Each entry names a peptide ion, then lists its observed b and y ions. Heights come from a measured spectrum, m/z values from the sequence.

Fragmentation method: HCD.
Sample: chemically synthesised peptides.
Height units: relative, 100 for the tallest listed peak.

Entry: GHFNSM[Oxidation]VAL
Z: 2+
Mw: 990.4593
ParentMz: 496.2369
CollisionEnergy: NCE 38
mass_to_charge: [132.102, 195.088, 203.139, 272.119, 342.156, 345.637, 456.199, 543.231, 690.266, 789.335, 860.372]
rel: [65, 55, 40, 10, 40, 9, 33, 87, 100, 21, 2]
label: ["y1", "b2", "y2", "b5 2+", "b3", "b6 2+", "b4", "b5", "b6", "b7", "b8"]

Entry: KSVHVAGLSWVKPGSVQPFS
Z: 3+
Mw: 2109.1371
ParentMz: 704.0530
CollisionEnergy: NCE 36
mass_to_charge: [106.050, 216.134, 253.118, 276.169, 315.203, 340.198, 350.171, 396.740, 440.256, 452.262, 478.230, 533.296, 551.330, 582.830, 622.367, 646.877, 679.389, 695.404, 723.914, 767.430, 792.473, 816.965, 879.505, 880.994, 946.499, 1045.568, 1065.584, 1164.652, 1292.747]
rel: [7, 3, 34, 2, 3, 5, 100, 6, 8, 23, 2, 11, 28, 6, 13, 2, 13, 4, 3, 8, 19, 20, 16, 28, 4, 2, 14, 27, 5]
label: ["y1", "b2", "y2", "b5 2+", "b3", "b7 2+", "y3", "b8 2+", "b9 2+", "b4", "y4", "b10 2+", "b5", "b11 2+", "b6", "b12 2+", "b7", "b13 2+", "b14 2+", "b15 2+", "b8", "b16 2+", "b9", "b17 2+", "y9", "y10", "b10", "b11", "b12"]

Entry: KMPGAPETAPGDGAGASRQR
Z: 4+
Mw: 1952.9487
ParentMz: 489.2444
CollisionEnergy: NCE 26
mass_to_charge: [175.119, 260.143, 356.178, 357.848, 381.527, 401.718, 406.702, 442.221, 458.224, 459.231, 485.254, 487.742, 490.575, 536.268, 565.612, 571.787, 622.311, 686.832, 711.349, 735.358, 812.397, 883.434]
rel: [3, 3, 1, 46, 2, 8, 5, 2, 1, 3, 24, 11, 7, 100, 2, 9, 14, 2, 4, 1, 6, 6]
label: ["y1", "b2", "b7 2+", "y11 3+", "y12 3+", "y8 2+", "b8 2+", "b9 2+", "y14 3+", "y9 2+", "b5", "y10 2+", "y15 3+", "y11 2+", "y18 3+", "y12 2+", "y13 2+", "y14 2+", "b7", "y15 2+", "b8", "b9"]

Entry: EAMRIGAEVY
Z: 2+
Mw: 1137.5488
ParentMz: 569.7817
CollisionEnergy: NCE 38
mass_to_charge: [182.081, 201.087, 281.150, 488.229, 601.313, 658.334, 729.371, 807.436, 858.414, 938.476, 957.482, 1009.514]
rel: [41, 5, 6, 6, 1, 7, 16, 2, 100, 5, 7, 1]
label: ["y1", "b2", "y2", "b4", "b5", "b6", "b7", "y7", "b8", "y8", "b9", "y9"]

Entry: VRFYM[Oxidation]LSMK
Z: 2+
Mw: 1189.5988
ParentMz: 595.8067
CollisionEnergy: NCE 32
mass_to_charge: [147.113, 256.177, 278.153, 357.176, 365.185, 413.718, 457.234, 478.269, 566.309, 713.344, 826.428, 913.460, 935.437, 1044.500]
rel: [100, 8, 35, 23, 25, 6, 12, 7, 20, 28, 20, 37, 12, 23]
label: ["y1", "b2", "y2", "b5 2+", "y3", "b6 2+", "b7 2+", "y4", "b4", "b5", "b6", "b7", "y7", "b8"]

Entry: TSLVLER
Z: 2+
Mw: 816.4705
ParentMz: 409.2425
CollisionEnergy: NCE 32
mass_to_charge: [175.119, 189.087, 302.171, 304.162, 417.246, 516.314, 629.398, 716.430]
rel: [48, 28, 3, 12, 71, 100, 75, 29]
label: ["y1", "b2", "b3", "y2", "y3", "y4", "y5", "y6"]

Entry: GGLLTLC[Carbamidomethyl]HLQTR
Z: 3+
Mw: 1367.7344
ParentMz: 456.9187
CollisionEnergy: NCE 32
mass_to_charge: [115.050, 175.119, 228.134, 276.167, 327.688, 341.218, 404.225, 407.703, 442.266, 464.245, 514.769, 517.309, 571.311, 627.853, 654.368, 814.399, 927.483, 1028.531]
rel: [4, 9, 37, 9, 23, 2, 27, 64, 1, 38, 100, 43, 46, 2, 57, 63, 17, 5]
label: ["b2", "y1", "b3", "y2", "y5 2+", "b4", "y3", "y6 2+", "b5", "y7 2+", "y8 2+", "y4", "y9 2+", "y10 2+", "y5", "y6", "y7", "y8"]

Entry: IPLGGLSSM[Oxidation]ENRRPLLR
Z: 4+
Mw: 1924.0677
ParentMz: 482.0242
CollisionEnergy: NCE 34
mass_to_charge: [175.119, 211.144, 308.867, 458.914, 462.796, 496.609, 498.340, 515.616, 527.317, 534.623, 572.318, 604.668, 687.867, 714.375, 772.920, 801.431, 857.973]
rel: [7, 15, 2, 1, 5, 1, 5, 6, 2, 100, 73, 27, 2, 1, 2, 9, 3]
label: ["y1", "b2", "y7 3+", "y11 3+", "y7 2+", "y12 3+", "y4", "y13 3+", "y8 2+", "y14 3+", "y15 3+", "y16 3+", "y11 2+", "b13 2+", "y13 2+", "y14 2+", "y15 2+"]